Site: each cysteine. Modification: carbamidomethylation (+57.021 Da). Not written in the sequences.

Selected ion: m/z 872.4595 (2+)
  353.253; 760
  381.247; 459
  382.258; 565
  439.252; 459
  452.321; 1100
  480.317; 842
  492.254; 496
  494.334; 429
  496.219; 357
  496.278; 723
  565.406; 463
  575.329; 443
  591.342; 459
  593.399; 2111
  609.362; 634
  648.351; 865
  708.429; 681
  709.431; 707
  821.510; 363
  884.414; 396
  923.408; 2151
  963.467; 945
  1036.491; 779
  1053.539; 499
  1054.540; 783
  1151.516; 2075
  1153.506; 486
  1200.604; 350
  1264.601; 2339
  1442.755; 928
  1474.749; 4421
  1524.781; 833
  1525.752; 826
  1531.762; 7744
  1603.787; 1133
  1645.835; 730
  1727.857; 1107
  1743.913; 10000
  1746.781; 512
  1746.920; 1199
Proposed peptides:
* VLGPILDLCDGVM[Oxidation]VAR - 99%
Modified residues: oxidation on M13
Calculated mass: 1742.9059 Da
Matched intensity: 71%
Protein match: Pyruvate kinase (CCNA_02130, A0A0H3C915)
Position in protein: 226-241
Taxon: Caulobacter vibrioides
Order not fixed by the main ion series: V1-L2, P4-I5, C9-D10, G11-V12, M13-R16
Peak assignments:
ion	m/z
y4	492.254
y6	648.351
y8	923.408
y9	1036.491
y10	1151.516
y11	1264.601
y13	1474.749
y14	1531.762
b5	480.317
b6	593.399
b7	708.429
b8	821.510
y11-64	1200.604
a5	452.321
a6	565.406
precursor	1743.913
int LGPI	381.247
int PILD	439.252

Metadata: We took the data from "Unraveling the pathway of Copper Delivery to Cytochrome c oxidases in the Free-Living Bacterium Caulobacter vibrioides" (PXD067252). Material from Caulobacter vibrioides NA1000 was analysed. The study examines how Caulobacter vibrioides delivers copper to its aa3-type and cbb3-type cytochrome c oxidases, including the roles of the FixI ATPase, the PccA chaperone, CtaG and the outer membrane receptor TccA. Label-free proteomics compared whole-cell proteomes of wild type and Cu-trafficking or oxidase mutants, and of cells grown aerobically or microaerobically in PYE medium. Conditions of this sample: strain: NA1000; material: whole cells. The proteins had been digested by trypsin. Note that the instrument was timsTOF Pro.